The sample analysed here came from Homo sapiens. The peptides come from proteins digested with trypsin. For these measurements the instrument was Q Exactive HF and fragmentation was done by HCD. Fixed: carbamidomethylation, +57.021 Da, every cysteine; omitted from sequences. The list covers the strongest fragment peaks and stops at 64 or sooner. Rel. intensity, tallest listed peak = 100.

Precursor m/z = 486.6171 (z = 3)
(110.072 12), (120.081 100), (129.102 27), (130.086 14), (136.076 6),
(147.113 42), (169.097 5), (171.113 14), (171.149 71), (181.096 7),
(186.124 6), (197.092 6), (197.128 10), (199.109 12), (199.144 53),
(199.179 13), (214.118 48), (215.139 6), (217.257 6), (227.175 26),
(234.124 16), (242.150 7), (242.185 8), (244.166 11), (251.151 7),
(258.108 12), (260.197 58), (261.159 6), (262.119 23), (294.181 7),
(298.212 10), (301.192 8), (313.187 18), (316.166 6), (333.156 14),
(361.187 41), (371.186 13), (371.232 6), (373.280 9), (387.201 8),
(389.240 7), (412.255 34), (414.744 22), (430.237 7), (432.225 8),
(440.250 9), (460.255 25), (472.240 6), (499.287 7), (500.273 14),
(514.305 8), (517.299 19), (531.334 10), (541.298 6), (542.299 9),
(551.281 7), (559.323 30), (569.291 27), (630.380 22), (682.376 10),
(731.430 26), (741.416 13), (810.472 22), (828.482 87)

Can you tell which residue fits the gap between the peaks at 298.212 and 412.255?
The interval measures 114.043 and matches asparagine (N), residue mass 114.043.

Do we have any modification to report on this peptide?
No reportable modification.

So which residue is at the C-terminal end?
Lysine, i.e. K.

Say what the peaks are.
120.081 Imm-F, 828.482 y7, 171.149 a2, 260.197 y2, 199.144 b2, 214.118 internal VN, 147.113 y1, 361.187 internal VNF, 412.255 b4, 559.323 b5, 569.291 internal PTIQE, 129.102 y1-H2O, 731.430 y6, 460.255 internal VVNF, 262.119 internal NF, 630.380 y5, 810.472 y7-H2O, 414.744 y7²⁺, 517.299 y4, 313.187 internal VVN, 234.124 internal NF-CO, 171.113 internal PT-CO, 333.156 internal NFA, 130.086 y1-NH3, 500.273 y4-NH3, 199.109 internal PT, 258.108 internal QE, 298.212 b3, 197.128 internal TI-H2O, 682.376 internal PTIQEI, 542.299 b5-NH3, 440.250 internal PTIQ, 242.185 y2-H2O, 432.225 internal VNFA, 242.150 internal IQ, 389.240 y3, 181.096 internal PT-H2O, 499.287 y4-H2O, 472.240 internal TIQE, 186.124 internal VN-CO, 371.232 y3-H2O, 215.139 internal TI, 316.166 internal FAP, 169.097 internal AP

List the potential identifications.
VVVNFAPTIQEIK
Probability: 0.99
Not ruled out: none close